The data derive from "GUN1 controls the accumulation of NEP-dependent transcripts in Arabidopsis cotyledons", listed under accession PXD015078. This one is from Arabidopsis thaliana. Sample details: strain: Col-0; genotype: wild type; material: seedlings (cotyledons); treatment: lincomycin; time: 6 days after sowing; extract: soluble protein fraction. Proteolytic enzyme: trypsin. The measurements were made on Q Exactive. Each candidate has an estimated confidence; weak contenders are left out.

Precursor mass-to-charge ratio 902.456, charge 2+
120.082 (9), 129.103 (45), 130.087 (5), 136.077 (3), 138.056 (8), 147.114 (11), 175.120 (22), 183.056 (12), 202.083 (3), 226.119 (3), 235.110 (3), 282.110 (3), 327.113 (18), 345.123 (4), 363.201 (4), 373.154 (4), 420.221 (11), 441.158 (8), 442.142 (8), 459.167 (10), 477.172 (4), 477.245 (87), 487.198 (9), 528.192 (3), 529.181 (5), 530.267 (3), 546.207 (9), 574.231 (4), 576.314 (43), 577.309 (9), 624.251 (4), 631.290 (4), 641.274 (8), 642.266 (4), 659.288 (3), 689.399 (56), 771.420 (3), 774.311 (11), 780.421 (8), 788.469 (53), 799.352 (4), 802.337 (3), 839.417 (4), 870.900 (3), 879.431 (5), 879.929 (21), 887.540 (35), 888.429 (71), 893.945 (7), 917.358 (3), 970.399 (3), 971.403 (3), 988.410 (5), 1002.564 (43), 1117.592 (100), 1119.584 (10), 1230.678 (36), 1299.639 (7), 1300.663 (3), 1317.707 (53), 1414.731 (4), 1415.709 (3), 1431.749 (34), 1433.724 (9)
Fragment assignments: y1 (175.120) | internal-NS (202.083) | internal-D[-18.0106]K (226.119) | y3 (363.201) | b3 (373.154) | y4 (420.221) | y5 (477.245) | b4 (487.198) | b5 (574.231) | y6 (576.314) | y7 (689.399) | y15-H2O++ (771.420) | y15++ (780.421) | y8 (788.469) | b7 (802.337) | y9 (887.540) | precursor-NH3++ (893.945) | y10 (1002.564) | y11 (1117.592) | y12 (1230.678) | y13-NH3 (1300.663) | y13 (1317.707) | y14-NH3 (1414.731) | y14 (1431.749)
Best candidate: M[+15.9949]D[-18.0106]KNSIDDVVLVGGSTR (prob. 70%)
Neutral mass: 1802.897 Da